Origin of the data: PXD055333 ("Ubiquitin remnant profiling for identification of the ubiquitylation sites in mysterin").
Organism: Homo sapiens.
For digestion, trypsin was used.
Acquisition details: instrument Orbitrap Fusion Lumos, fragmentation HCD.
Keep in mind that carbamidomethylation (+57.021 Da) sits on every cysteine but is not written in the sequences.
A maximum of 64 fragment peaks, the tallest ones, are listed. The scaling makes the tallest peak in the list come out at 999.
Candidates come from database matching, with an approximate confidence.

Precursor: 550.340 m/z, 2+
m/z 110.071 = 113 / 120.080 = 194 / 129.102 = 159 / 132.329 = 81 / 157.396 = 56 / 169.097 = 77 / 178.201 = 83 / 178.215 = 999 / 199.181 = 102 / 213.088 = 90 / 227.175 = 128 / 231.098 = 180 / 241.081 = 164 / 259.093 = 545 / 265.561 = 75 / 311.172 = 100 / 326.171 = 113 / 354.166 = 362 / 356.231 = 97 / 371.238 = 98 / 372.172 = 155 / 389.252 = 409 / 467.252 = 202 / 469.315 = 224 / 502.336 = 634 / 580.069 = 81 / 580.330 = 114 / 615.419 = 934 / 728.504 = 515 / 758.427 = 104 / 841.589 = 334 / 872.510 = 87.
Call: EELLLLK(+114.04)K
P(correct): 0.95
Alternatives: EELLLLKK(+114.04) 0.05
The site of the modification is ambiguous.
Calculated monoisotopic mass: 1098.6649 Da; Protein: E3 ubiquitin-protein ligase RNF213 (RNF213, Q63HN8); Protein's organism: Homo sapiens; Precursor neutral mass: 1098.665 Da; Order not shown by the fragments: K7-K8
Peak assignments, assuming the first: y2 = 389.25; y3 = 502.34; y4 = 615.42; y5 = 728.50; y6 = 841.59; b2 = 259.09; y1-18 = 129.10; y2-18 = 371.24; b2-18 = 241.08; b3-18 = 354.17; b4-18 = 467.25; b5-18 = 580.33; a2 = 231.10; int(LL-28) = 199.18; int(LL) = 227.18; int(LK(+114.04)) = 356.23; int(LLK(+114.04)) = 469.32